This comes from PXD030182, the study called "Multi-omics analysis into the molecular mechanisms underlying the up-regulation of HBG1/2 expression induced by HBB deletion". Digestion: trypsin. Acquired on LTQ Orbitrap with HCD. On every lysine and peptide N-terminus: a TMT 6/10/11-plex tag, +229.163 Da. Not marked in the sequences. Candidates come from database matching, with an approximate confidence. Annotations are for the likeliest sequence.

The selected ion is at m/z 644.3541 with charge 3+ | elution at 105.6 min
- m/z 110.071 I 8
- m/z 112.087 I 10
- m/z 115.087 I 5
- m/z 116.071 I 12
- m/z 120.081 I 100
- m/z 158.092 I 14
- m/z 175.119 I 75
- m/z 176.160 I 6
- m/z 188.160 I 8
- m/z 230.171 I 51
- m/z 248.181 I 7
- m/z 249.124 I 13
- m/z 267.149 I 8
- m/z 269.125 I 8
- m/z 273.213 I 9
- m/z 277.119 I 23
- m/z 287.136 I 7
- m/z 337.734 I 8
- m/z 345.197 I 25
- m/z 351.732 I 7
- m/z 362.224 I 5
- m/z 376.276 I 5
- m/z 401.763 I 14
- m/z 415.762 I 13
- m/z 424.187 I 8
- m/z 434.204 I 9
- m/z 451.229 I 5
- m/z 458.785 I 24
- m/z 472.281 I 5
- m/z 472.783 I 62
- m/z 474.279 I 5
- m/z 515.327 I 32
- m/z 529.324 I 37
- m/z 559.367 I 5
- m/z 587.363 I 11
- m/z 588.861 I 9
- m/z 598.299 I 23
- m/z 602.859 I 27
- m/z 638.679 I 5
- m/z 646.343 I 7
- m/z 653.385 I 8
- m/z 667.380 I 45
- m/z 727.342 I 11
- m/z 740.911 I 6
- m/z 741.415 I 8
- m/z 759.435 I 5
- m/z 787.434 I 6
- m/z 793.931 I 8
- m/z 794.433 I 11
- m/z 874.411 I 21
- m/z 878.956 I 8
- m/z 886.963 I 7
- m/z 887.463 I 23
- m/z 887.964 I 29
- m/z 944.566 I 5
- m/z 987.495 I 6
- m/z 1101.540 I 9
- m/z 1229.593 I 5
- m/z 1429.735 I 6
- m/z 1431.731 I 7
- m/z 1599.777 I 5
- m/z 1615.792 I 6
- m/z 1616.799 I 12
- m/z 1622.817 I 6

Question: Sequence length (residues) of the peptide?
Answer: The peptide has 11 residues.

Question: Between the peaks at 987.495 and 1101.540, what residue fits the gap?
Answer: That is a gap of 114.045, so it matches asparagine (N) (residue mass 114.043).

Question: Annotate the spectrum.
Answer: 175.12 [y1]; 451.23 [y3]; 598.30 [y4]; 727.34 [y5]; 874.41 [y6]; 987.50 [y7]; 1101.54 [y8]; 1229.59 [y9]; 793.93 [y10^2]; 345.20 [b1]; 351.73 [b2^2]; 415.76 [b3^2]; 944.57 [b4]; 472.78 [b4^2]; 529.32 [b5^2]; 602.86 [b6^2]; 667.38 [b7^2]; 740.91 [b8^2]; 158.09 [y1-NH3]; 287.14 [y2-NH3]; 434.20 [y3-NH3]; 638.68 [precursor-NH3^3]; 249.12 [int FE-CO]; 277.12 [int FE]; 424.19 [int FEF]; 112.09 [imm. R-NH3]; 120.08 [imm. F]; 230.17 [whole tag]; 741.42 [b8^2 M+1]; 794.43 [y10^2 M+1]

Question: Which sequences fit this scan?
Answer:
1. DKQNIFEFFER: high, 99%

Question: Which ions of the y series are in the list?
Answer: y1, y3, y4, y5, y6, y7, y8, y9 and y10.